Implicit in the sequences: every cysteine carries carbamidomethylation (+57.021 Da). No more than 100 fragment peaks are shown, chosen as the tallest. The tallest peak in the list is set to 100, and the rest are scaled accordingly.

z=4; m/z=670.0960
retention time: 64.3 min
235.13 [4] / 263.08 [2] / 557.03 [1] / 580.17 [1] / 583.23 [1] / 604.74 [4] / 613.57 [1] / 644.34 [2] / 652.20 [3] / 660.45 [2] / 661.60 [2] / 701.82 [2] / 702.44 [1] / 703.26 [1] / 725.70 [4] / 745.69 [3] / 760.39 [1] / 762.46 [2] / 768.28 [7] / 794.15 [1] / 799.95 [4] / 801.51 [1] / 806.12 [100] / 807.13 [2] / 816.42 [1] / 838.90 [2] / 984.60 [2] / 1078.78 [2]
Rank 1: YVLQAQIDKESDEVNEGELKEIK
Certainty: 99%
Error: +2.0 ppm
Bonds covered: 4 of 22
Order not shown by the fragments: Y1-V2, A5-E10, S11-K23
Peaks accounted for: 235.13 a2, 263.08 b2, 725.70 y19+++, 745.69 y13++, 768.28 y20+++, 806.12 y21+++

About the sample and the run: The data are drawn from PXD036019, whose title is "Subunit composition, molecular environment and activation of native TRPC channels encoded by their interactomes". The study covers Mus musculus and Rattus norvegicus. Digestion protease: trypsin. MS2 resolution: low (0.5 m/z tolerance).